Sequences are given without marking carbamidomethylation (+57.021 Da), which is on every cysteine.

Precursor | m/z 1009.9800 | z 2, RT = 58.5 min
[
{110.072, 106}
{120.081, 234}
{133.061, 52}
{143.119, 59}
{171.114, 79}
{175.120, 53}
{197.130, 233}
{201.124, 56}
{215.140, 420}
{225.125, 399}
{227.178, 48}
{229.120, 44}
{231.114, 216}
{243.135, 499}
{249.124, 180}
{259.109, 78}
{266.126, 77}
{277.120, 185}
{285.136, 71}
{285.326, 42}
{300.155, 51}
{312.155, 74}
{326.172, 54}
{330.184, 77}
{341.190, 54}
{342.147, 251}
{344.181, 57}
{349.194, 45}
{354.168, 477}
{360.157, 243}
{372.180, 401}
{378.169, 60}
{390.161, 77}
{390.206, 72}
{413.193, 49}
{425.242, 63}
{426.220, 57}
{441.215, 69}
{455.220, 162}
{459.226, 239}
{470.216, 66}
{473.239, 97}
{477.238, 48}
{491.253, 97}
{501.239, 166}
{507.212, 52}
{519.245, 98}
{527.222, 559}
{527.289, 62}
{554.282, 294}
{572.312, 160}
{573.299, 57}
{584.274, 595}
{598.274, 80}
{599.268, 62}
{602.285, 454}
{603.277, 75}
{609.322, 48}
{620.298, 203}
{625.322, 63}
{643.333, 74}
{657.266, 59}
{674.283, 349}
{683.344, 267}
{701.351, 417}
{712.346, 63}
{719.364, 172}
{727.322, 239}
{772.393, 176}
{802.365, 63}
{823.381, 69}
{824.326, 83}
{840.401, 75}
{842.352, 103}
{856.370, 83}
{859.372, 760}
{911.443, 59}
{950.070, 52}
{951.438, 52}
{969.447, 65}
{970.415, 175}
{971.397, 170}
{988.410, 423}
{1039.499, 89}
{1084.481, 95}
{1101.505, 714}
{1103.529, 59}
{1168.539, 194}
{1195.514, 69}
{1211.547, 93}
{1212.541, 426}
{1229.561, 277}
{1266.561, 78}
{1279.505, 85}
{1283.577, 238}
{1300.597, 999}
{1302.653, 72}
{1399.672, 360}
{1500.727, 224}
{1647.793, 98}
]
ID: ELEFTVAQLEGQFHQEN (confidence 99%)
Mods: none
Source protein: KN motif and ankyrin repeat domain-containing protein 4 (KANK4, Q5T7N3)
Protein positions: 386-402
Organism: Homo sapiens
Peak identities: y1 133.061; y3 390.161; y4 527.222; y5 674.283; y7 859.372; y8 988.410; y9 1101.505; y10 1229.561; y11 1300.597; y12 1399.672; y13 1500.727; y14 1647.793; b2 243.135; b3 372.180; b4 519.245; b5 620.298; b6 719.364; y5-NH3 657.266; y7-NH3 842.352; y8-H2O 970.415; y8-NH3 971.397; y9-NH3 1084.481; y10-H2O 1211.547; y10-NH3 1212.541; y11-NH3 1283.577; b2-H2O 225.125; b3-H2O 354.168; b4-H2O 501.239; b5-H2O 602.285; b6-H2O 701.351; b7-H2O 772.393; a2 215.140; a3 344.181; a4 491.253; int. VA-CO 143.119; int. VA 171.114; int. TV 201.124; int. FT-H2O 231.114; int. FT 249.124; int. EF-H2O 259.109; int. HQ 266.126; int. EF 277.120; int. FH 285.136; int. LEG 300.155; int. EFT-H2O 360.157; int. EFT 378.169; int. LEF 390.206; int. QFH 413.193; int. GQFH 470.216; int. EFTV 477.238; imm H 110.072; imm F 120.081

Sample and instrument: Organism: Homo sapiens. Fragmentation mode: HCD.